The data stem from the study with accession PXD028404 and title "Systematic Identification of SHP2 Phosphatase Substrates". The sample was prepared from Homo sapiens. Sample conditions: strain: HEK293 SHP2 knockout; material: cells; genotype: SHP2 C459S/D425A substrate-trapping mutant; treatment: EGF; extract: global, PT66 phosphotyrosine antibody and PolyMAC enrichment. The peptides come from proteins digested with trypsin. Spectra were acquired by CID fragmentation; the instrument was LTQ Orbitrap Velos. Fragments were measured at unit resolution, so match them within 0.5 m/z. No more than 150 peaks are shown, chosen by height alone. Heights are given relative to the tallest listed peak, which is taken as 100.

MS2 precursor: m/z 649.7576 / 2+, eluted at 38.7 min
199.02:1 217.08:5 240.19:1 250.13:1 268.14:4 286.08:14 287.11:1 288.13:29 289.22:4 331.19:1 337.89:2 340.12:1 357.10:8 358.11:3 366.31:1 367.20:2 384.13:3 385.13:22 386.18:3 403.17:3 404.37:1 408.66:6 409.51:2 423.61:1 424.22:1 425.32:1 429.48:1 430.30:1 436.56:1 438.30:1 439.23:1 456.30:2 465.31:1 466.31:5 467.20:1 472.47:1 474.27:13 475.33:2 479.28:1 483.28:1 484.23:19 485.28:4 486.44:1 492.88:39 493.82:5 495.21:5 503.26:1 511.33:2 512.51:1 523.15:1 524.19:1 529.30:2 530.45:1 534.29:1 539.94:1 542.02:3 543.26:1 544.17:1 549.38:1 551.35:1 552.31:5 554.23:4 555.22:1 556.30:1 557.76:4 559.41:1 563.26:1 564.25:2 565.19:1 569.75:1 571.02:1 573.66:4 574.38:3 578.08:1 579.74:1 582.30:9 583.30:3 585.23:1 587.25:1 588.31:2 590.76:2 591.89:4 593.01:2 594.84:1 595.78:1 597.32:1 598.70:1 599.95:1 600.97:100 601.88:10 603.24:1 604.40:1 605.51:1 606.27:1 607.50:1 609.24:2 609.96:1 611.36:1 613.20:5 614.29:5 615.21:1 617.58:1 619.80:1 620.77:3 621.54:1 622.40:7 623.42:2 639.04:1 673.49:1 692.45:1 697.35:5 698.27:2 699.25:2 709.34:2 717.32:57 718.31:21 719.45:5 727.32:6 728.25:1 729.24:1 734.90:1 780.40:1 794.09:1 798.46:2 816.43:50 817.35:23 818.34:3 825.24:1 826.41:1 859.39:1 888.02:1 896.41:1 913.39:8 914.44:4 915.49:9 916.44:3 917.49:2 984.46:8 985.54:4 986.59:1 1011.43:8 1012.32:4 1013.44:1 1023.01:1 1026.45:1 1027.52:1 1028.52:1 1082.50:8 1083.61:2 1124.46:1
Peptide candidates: {"SES[+79.9663]VVY[+79.9663]ADIR": "99%"}
Chemical formula: C49H81N13O24P2
Calculated mass: 1297.4993 Da
Error: +1.1 ppm
Share of listed intensity explained: 70%
Peaks accounted for: 288.13: y2, 403.17: y3, 474.27: y4, 717.32: y5, 816.43: y6, 915.49: y7, 1082.50: y8, 217.08: b2, 384.13: b3, 582.30: b5, 1011.43: b8, 456.30: y4-18, 984.46: y8-98, 492.88: y8-98^2+, 286.08: b3-98, 385.13: b4-98, 484.23: b5-98, 727.32: b6-98, 913.39: b8-98, 554.23: a5, 600.97: precursor-98^2+, 404.37: y3 isotope, 475.33: y4 isotope, 485.28: b5-98 isotope, 583.30: b5 isotope, 718.31: y5 isotope, 728.25: b6-98 isotope, 817.35: y6 isotope, 914.44: b8-98 isotope, 916.44: y7 isotope, 985.54: y8-98 isotope, 1012.32: b8 isotope, 1083.61: y8 isotope